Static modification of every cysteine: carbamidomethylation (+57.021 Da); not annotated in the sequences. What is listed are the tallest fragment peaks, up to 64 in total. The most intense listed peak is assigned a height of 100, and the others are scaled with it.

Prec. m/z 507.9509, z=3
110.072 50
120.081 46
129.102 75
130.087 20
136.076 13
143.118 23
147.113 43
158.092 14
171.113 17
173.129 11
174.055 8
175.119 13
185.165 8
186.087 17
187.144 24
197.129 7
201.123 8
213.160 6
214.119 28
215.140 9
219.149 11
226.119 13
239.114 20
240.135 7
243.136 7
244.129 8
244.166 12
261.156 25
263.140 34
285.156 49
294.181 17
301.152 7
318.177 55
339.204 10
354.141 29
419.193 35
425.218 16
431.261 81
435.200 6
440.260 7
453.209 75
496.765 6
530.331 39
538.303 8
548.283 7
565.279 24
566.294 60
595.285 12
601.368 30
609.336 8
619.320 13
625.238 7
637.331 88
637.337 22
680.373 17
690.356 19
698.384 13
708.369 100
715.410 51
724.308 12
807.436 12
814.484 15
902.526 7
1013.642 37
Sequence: HTDVIAAVNAVLGNK
Estimated confidence: 0.99
Mods: none
Formula: C66H112N20O21
Monoisotopic mass: 1520.8311 Da
Precursor error: -0.1 ppm
Matched intensity: 72%
Bond coverage: 13 of 14
Observed mass: 1520.831 Da
Fragment assignments: {"y1": 147.113, "y2": 261.156, "y3": 318.177, "y4": 431.261, "y5": 530.331, "y6": 601.368, "y7": 715.410, "y8": 814.484, "b2": 239.114, "b3": 354.141, "b4": 453.209, "b5": 566.294, "b6": 637.331, "b7": 708.369, "b8": 807.436, "b10²⁺": 496.765, "y1-H2O": 129.102, "y1-NH3": 130.087, "y2-NH3": 244.129, "y3-NH3": 301.152, "y7-NH3": 698.384, "b4-H2O": 435.200, "b5-H2O": 548.283, "b6-H2O": 619.320, "b7-H2O": 690.356, "a6": 609.336, "a7": 680.373, "int(AV-CO)": 143.118, "int(NA-CO)": 158.092, "int(AV)": 171.113, "int(VI-CO)": 185.165, "int(NA)": 186.087, "int(VI)": 213.160, "int(VN)": 214.119, "int(AVN)": 285.156, "imm(H)": 110.072}

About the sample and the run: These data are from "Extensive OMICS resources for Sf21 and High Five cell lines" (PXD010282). Species in the dataset: Spodoptera frugiperda and Trichoplusia ni. Conditions of this sample: strain: Sf21; material: cells; extract: tryptic peptides, high pH reversed-phase prefractionated; method: MaxQuant Andromeda peak list, HCD FTMS. Protein cleavage by trypsin. Multiply charged fragments may be listed at their singly charged m/z, since the data were charge-deconvoluted.